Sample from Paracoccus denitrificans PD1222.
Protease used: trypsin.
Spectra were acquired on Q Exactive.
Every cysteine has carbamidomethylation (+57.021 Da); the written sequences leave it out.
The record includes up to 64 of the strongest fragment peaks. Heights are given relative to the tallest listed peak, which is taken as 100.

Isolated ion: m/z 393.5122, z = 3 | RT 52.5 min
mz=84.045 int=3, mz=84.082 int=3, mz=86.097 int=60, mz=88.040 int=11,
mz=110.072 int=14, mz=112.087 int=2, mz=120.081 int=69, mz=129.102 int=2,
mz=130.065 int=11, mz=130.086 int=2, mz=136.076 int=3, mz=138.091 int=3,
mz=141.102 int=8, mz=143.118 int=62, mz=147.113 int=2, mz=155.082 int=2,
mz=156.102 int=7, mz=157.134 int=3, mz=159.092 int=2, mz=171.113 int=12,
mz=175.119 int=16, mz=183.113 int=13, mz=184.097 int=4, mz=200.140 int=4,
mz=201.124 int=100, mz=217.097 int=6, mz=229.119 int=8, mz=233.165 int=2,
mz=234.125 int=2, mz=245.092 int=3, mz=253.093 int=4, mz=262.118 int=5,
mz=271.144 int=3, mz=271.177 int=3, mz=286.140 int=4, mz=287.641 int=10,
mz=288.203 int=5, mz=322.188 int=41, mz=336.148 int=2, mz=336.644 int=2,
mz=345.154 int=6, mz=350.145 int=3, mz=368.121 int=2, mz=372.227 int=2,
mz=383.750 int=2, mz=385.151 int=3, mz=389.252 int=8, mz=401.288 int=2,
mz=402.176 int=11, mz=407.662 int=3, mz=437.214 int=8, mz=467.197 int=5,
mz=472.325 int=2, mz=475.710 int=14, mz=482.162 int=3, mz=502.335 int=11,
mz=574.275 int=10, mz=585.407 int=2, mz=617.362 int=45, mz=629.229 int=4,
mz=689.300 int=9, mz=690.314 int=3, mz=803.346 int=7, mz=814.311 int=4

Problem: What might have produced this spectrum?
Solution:
1) DLFNDHDFR: 99%

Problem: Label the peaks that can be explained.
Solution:
  201.124 a2
  120.081 imm(F)
  86.097 imm(L/I)
  322.188 y2
  175.119 y1
  475.710 y7 2+
  110.072 imm(H)
  88.040 a1
  402.176 y6 2+
  574.275 y4
  287.641 y4 2+
  689.300 y5
  229.119 b2
  437.214 y3
  803.346 y6
  345.154 y5 2+
  467.197 y7-NH3 2+
  262.118 internal-FN
  253.093 internal-DH
  482.162 internal-NDHD
  112.087 imm(R-NH3)
  368.121 internal-DHD
  234.125 internal-FN-CO
  336.644 y5-NH3 2+
  336.148 y5-H2O 2+

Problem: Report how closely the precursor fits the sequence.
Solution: The error is -0.4 ppm relative to the theoretical m/z of 393.5124.